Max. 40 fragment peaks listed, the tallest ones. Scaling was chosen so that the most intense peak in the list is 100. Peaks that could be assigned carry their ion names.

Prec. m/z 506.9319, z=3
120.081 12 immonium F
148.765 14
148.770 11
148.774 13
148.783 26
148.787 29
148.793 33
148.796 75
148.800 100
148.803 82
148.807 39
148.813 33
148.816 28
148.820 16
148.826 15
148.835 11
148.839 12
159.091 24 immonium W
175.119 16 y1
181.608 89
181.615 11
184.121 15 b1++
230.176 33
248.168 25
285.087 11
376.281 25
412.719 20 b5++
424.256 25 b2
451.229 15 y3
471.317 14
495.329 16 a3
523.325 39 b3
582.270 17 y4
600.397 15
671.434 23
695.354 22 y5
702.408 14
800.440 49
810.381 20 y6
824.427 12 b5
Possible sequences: {"[+229.1629]-HGVWDLMFER": "99%"}
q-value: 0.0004
Source protein: tRNA (guanine-N(7)-)-methyltransferase (trmB, P0A8I6)
Protein's organism: Escherichia coli
Observed mass: 1517.774 Da
Specificity: one end was not made by the enzyme
Order not fixed by the main ion series: F8-E9

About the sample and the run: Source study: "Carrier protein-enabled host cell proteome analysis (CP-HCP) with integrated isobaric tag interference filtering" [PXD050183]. Sample source (organism): Escherichia coli. Conditions of this sample: strain: DH5-alpha; material: cell lysate digest; medium: LB broth. Digestion was done with trypsin. These are HCD spectra acquired on Orbitrap Fusion.